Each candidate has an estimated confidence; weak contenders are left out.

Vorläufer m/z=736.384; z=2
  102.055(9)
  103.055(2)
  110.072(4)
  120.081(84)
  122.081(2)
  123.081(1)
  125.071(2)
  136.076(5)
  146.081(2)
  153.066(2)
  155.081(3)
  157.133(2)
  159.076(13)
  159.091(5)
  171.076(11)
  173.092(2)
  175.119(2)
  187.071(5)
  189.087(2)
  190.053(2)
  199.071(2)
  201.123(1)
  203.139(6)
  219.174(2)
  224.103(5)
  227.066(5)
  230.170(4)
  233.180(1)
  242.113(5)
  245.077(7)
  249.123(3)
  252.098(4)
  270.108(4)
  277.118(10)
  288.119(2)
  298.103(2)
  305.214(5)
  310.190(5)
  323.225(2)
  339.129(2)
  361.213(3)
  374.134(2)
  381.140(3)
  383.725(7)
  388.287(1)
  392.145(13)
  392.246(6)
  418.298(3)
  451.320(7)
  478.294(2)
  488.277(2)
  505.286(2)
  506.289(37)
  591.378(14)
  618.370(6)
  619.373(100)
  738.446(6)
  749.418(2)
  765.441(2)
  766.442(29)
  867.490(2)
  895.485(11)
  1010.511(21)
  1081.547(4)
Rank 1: (+304.21)-SNLFEDATSAL [99%]
Modified residues: a TMTpro tag on the N-terminus
Calculated mass: 1470.7527 Da
Bonds covered: 8 of 10
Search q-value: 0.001
Protein: UV excision repair protein RAD23 homolog B (RAD23B, P54727)
Protein positions: 174-184
Measured neutral mass: 1470.753 Da
Peptide ends: one end was not made by the enzyme
Residues the ladder does not order: T8-S9, A10-L11
Assignments: Imm-E at 102.06; Imm-F at 120.08; int AT-H2O at 155.08; int SA at 159.08; int TS-H2O at 171.08; int AT at 173.09; int DA at 187.07; int TS at 189.09; y2 at 203.14; int ED-H2O at 227.07; int ED at 245.08; int FE-CO at 249.12; int DAT-H2O at 270.11; int FE at 277.12; int DAT at 288.12; cleaved tag at 305.21; int FED-H2O at 374.13; int FED at 392.15; b1 at 392.25; a2 at 478.29; b2-H2O at 488.28; b2 at 506.29; a3 at 591.38; b3 at 619.37; a4 at 738.45; b4-NH3 at 749.42; b4 at 766.44; a5 at 867.49; b5 at 895.49; b6 at 1010.51; b7 at 1081.55

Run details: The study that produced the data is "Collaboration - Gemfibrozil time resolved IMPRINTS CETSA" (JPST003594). Species: Homo sapiens. Sample conditions: strain: PC3; fraction: 7. Digest: trypsin. Instrument: Q Exactive, HCD.